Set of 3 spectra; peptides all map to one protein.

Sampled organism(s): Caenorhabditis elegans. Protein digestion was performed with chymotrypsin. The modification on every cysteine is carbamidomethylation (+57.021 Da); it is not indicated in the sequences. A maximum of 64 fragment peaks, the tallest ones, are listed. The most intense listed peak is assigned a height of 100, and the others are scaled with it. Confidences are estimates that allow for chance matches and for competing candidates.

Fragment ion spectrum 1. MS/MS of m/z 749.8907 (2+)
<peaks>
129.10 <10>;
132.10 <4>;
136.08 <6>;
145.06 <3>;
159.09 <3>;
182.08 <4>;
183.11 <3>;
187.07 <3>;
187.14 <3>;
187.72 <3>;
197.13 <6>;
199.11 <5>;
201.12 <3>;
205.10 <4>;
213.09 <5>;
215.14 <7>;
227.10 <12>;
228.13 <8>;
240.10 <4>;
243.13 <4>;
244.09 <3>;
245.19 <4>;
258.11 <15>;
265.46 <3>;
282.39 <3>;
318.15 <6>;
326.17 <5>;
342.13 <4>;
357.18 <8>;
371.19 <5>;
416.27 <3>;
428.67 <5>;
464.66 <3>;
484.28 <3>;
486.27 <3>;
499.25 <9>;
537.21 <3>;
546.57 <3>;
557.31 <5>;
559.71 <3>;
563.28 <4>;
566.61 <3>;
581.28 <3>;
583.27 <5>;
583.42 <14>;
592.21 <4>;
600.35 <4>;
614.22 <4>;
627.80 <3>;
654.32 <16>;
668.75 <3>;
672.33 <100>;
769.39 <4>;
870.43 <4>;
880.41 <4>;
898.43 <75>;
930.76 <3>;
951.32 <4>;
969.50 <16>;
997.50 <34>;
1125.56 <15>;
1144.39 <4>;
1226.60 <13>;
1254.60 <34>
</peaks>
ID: ERSLADPEVQEIL
Certainty: 0.99
Fragment matches:
132.10	y1
183.11	internal SL-H2O
187.07	internal AD
199.11	internal PE-CO
201.12	internal SL
213.09	internal DP
215.14	internal EI-CO
227.10	internal PE
228.13	internal VQ
240.10	internal QE-H2O
243.13	internal EI
245.19	y2
258.11	internal QE
326.17	internal PEV
342.13	internal DPE
357.18	internal EVQ
371.19	internal QEI
484.28	y4-H2O
486.27	b4
499.25	b9(2+)
557.31	b5
563.28	b10(2+)
583.27	internal PEVQE
627.80	b11(2+)
654.32	b6-H2O
672.33	b6
769.39	b7
870.43	a8
880.41	b8-H2O
898.43	b8
969.50	a9
997.50	b9
1125.56	b10
1226.60	a11
1254.60	b11

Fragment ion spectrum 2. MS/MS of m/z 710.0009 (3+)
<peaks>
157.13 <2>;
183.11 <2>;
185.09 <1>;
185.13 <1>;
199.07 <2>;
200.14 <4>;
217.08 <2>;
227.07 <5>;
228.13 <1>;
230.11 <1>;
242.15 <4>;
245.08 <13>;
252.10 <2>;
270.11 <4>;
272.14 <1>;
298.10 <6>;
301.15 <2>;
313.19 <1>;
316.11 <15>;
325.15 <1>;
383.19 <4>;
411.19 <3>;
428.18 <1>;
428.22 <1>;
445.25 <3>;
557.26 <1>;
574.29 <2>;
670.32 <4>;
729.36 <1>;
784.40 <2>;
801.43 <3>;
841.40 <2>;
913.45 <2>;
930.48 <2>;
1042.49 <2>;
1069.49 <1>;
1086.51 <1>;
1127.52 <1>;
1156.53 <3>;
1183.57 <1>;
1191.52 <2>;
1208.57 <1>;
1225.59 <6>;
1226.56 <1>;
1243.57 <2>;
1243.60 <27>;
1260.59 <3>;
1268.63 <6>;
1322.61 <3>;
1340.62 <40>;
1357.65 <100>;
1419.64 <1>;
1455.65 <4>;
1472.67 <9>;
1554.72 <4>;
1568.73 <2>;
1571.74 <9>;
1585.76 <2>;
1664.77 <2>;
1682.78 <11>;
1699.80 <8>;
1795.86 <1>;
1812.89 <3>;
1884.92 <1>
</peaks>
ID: EDALQVDPSNEEAREGVRN
Certainty: 0.99
Fragment matches:
157.13	internal AL-CO
185.09	internal PS
185.13	internal AL
200.14	internal QV-CO
217.08	a2
227.07	b2-H2O
228.13	internal QV
242.15	internal LQ
245.08	b2
272.14	y2-NH3
298.10	b3-H2O
313.19	internal ALQ
316.11	b3
411.19	b4-H2O
428.18	internal PSNE
445.25	y4
557.26	b5
574.29	y5
670.32	y12-H2O(2+)
784.40	y7-NH3
801.43	y7
841.40	y15-H2O(2+)
913.45	y8-NH3
930.48	y8
1042.49	y9-NH3
1156.53	y10-NH3
1243.57	y11-NH3
1260.59	y11
1340.62	y12-NH3
1357.65	y12
1455.65	y13-NH3
1472.67	y13
1554.72	b14
1571.74	y14
1682.78	y15-NH3
1699.80	y15
1795.86	y16-NH3
1812.89	y16

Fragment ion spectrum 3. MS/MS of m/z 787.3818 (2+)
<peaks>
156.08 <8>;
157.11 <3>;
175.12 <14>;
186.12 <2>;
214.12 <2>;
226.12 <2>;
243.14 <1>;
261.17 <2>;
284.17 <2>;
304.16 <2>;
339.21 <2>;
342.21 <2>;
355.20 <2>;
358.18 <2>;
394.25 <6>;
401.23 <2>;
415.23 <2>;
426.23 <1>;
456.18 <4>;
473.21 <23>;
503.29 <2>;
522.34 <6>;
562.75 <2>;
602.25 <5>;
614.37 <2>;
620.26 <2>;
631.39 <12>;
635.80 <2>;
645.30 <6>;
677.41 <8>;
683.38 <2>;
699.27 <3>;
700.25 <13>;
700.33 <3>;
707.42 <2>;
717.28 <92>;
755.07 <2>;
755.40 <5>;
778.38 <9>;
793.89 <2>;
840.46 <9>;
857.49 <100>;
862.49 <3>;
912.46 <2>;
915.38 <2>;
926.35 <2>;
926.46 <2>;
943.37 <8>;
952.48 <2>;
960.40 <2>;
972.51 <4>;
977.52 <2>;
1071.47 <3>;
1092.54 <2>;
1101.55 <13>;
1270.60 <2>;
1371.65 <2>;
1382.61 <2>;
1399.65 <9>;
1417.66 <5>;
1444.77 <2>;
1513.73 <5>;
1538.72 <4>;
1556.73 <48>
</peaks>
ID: RSNDEDPEKAKER
Certainty: 0.99
Fragment matches:
157.11	y1-H2O
175.12	y1
304.16	y2
355.20	internal PEK
358.18	b3
415.23	y3-NH3
426.23	internal PEKA
456.18	b4-NH3
473.21	b4
503.29	y4
562.75	b10-H2O(2+)
602.25	b5
614.37	y5-NH3
631.39	y5
635.80	b11(2+)
683.38	internal PEKAKE
699.27	b6-H2O
700.25	b6-NH3
700.33	b12(2+)
717.28	b6
778.38	p-H2O(2+)
840.46	y7-NH3
857.49	y7
915.38	a8
926.35	b8-NH3
943.37	b8
972.51	y8
1071.47	b9
1101.55	y9
1270.60	b11
1371.65	a12
1382.61	b12-NH3
1399.65	b12
1417.66	y12

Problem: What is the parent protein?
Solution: Stress-induced-phosphoprotein 1 (sti-1, O16259).

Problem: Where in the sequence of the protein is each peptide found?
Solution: EDALQVDPSNEEAREGVRN (232-250), RSNDEDPEKAKER (253-265), ERSLADPEVQEIL (264-276).

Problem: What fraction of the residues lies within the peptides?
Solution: Sequence coverage: 43/320 residues, 13%.